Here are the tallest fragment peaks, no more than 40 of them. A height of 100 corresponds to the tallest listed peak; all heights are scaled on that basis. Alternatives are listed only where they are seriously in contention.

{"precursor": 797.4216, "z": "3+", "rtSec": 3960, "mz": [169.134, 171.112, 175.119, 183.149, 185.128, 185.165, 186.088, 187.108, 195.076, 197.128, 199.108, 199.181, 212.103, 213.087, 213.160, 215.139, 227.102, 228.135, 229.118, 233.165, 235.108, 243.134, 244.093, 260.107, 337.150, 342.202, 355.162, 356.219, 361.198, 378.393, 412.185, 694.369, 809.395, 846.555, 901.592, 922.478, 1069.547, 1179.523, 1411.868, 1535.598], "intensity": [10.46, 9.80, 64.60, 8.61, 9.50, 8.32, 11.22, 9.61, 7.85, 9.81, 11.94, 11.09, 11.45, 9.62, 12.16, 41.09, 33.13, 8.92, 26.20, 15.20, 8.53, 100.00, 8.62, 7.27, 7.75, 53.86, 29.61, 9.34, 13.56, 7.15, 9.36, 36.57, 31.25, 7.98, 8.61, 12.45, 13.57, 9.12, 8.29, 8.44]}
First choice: IEVLLDNPEQGLFIDSFVWR
Certainty: fairly confident
PTMs: none | Calculated mass: 2389.2318 Da | Mass error: +4.7 ppm | Matched intensity: 76% | Measured neutral mass: 2389.243 Da
Peak assignments: 171.112 is int GL, 175.119 is y1, 185.165 is int VL-CO, 186.088 is int QG, 199.108 is int PE-CO, 212.103 is int NP, 213.160 is int VL, 215.139 is a2, 227.102 is int PE, 229.118 is int EV, 235.108 is int SF, 243.134 is b2, 337.150 is int PEQ-H2O, 342.202 is b3, 355.162 is int PEQ, 361.198 is y2, 412.185 is int PEQG, 694.369 is y5, 809.395 is y6, 922.478 is y7, 1069.547 is y8

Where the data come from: organism=Vibrio anguillarum. The sample was digested using trypsin. Note that the data were acquired on Q Exactive with HCD fragmentation.